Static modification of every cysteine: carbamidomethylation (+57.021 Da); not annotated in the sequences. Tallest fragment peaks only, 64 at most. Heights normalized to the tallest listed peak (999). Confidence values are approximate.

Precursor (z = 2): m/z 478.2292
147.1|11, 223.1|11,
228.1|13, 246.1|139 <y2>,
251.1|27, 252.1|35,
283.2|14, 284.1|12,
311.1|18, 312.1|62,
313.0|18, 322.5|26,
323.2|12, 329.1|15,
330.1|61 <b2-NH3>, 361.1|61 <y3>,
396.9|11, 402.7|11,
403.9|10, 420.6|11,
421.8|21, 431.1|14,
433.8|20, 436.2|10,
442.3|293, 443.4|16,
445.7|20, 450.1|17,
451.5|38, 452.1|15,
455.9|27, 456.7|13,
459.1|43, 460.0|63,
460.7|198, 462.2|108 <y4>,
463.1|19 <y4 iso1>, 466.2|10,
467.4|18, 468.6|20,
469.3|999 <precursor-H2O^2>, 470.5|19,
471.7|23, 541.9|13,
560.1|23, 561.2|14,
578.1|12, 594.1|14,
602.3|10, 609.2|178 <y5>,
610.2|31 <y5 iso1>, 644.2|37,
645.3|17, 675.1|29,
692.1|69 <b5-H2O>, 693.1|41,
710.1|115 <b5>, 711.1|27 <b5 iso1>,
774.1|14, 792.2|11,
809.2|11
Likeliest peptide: QW(diox)FTDVK (90%)
Formula: C44H62N10O14; Monoisotopic mass: 954.4447 Da; Precursor mass error: -0.9 ppm; Matched intensity: 55%; Bond coverage: 4 of 6; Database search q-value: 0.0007; Source protein: Large ribosomal subunit protein bL21 (rplU, P0AG49); Protein positions: 91-97; Protein's organism: Escherichia coli; Neutral mass: 954.444 Da; Residues the ladder does not order: Q1-W2, V6-K7

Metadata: The sample was prepared from Escherichia coli. The study asks how formylation or acetylation of initiator methionines affects their oxidation and their enzymatic reduction by methionine sulfoxide reductases. These two runs appear to be in vitro assays of a formylated MobB N-terminal substrate reduced by MsrA or by MsrB. Digestion enzyme: trypsin. Fragmentation was carried out by CID. Fragment m/z values are accurate only to about 0.5.